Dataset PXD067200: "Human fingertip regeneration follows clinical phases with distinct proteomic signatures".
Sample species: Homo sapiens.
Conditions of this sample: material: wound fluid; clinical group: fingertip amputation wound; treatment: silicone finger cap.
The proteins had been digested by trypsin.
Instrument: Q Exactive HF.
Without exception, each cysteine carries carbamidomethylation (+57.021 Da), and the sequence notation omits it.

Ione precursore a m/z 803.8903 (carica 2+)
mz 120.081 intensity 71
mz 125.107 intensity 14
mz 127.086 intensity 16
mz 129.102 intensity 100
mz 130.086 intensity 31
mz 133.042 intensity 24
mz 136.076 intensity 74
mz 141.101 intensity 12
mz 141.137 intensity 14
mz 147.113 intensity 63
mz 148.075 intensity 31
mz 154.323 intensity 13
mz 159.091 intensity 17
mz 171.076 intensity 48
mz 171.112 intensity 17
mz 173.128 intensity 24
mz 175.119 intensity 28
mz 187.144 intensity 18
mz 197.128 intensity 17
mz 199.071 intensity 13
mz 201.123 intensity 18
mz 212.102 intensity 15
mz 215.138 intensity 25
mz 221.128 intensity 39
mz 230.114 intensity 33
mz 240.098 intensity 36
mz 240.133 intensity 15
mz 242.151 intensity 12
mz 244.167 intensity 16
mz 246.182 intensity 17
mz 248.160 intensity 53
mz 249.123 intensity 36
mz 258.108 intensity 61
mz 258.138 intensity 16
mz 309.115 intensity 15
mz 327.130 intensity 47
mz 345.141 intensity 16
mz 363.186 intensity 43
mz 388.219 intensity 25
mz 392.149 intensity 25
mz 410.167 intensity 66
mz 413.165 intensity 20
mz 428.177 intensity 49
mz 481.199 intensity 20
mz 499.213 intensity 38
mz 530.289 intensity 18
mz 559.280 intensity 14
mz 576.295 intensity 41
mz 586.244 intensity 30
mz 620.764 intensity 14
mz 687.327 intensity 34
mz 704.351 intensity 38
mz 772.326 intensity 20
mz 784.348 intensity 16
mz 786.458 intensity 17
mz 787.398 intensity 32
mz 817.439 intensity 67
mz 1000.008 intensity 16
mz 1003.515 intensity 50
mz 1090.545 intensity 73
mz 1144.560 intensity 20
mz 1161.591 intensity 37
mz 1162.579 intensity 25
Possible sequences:
#1 (+26)-SGSSTASWIQNVDTK - 90%
Theoretical neutral mass: 1605.7635 Da | Precursor error: +1.6 ppm | Matched intensity: 54% | Cleavages seen: 12 of 14 | Protein match: Apolipoprotein B-100 (APOB, P04114) | Order not shown by the fragments: S1-G2, N11-V12
Explained peaks:
129.102	y1-18
130.086	y1-17
147.113	y1
159.091	W immonium
171.076	b2
230.114	a3
240.098	b3-18
242.151	internal-IQ
248.160	y2
258.108	b3
327.130	b4-18
345.141	b4
363.186	y3
428.177	b5-18
499.213	b6-18
576.295	y5
586.244	b7-18
687.327	y6-17
704.351	y6
772.326	b8-18
817.439	y7
1003.515	y8
1090.545	y9
1144.560	y10-17
1161.591	y10